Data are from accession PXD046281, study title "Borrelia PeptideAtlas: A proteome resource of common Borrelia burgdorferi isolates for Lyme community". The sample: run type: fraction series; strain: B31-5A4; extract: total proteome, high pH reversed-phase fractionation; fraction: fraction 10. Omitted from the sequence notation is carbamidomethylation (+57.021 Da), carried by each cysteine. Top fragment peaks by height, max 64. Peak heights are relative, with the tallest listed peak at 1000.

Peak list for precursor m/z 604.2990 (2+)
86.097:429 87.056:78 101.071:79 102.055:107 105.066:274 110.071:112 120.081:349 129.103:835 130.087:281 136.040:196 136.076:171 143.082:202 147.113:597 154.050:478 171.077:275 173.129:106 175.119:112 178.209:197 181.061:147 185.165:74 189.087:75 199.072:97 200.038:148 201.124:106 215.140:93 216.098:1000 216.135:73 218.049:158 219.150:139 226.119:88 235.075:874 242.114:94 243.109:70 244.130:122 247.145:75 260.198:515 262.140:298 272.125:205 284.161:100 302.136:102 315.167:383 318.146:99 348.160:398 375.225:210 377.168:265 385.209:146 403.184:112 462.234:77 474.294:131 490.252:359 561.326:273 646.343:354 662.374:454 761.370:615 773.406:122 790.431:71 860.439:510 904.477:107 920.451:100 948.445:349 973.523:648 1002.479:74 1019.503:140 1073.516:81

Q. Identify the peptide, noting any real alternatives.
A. {"SM(+15.99)LVDGVLDDK": "firm"}

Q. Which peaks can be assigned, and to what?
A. b2 235.075, y1-18 129.103, y9 973.523, y7 761.370, y1 147.113, y8 860.439, Imm-L/I 86.097, b3 348.160, y4 490.252, y6 646.343, y2 262.140, y1-17 130.087, b2-64 171.077, y3 377.168, VDG internal 272.125, LVDG internal 385.209, y2-18 244.130, b3-64 284.161

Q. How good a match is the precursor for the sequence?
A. By calculation the m/z is 604.2974, which means an error of +2.7 ppm.

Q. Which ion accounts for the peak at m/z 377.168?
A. m/z 377.168, ion y3, the last 3 residues (DDK), charge 1+.

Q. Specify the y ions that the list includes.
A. y1, y2, y3, y4, y6, y7, y8 and y9.

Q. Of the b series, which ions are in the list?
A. b2 and b3.